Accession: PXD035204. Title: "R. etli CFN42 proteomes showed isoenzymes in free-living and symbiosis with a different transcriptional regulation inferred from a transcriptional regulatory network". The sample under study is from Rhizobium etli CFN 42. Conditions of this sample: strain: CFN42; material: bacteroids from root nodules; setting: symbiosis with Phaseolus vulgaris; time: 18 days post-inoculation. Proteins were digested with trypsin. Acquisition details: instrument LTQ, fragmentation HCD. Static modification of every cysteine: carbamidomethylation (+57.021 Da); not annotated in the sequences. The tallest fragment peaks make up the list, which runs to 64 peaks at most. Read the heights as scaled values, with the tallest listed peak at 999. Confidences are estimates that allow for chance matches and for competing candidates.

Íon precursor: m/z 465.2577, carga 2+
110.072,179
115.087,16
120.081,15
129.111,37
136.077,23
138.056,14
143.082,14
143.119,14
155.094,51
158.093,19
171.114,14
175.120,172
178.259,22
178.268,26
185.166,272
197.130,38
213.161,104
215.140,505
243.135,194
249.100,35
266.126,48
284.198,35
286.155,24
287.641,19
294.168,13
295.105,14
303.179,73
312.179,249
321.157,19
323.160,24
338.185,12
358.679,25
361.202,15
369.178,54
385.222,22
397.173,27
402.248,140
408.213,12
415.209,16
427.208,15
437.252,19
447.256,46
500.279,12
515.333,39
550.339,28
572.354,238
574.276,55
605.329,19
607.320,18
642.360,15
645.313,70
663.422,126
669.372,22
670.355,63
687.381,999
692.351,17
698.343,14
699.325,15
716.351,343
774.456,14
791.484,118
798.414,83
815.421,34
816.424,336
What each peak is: y1 +R at 175.12; y2 +Q at 303.18; y3 +V at 402.25; y4 +I at 515.33; y5 +G at 572.35; y6 +N(deam) at 687.38; y7 +E at 816.42; b2 +LE at 243.14; y1-17 at 158.09; y2-17 at 286.16; y3-17 at 385.22; y6-17 at 670.36; y7-18 at 798.41; b4-18 at 397.17; a2 at 215.14; GI-28 internal at 143.12; GI internal at 171.11; IV-28 internal at 185.17; IV internal at 213.16
Proposed sequence: LEN(deam)GIVQR
Estimated probability: 99%
Calculated mass: 928.4978 Da
Mass error: +3.3 ppm
Matched intensity: 62%
Cleavages seen: 7 of 7
Protein: Cysteine desulfurase (RHE_PD00222, Q79BF2)
Residues: 272-279
Residues whose order the peaks leave open: none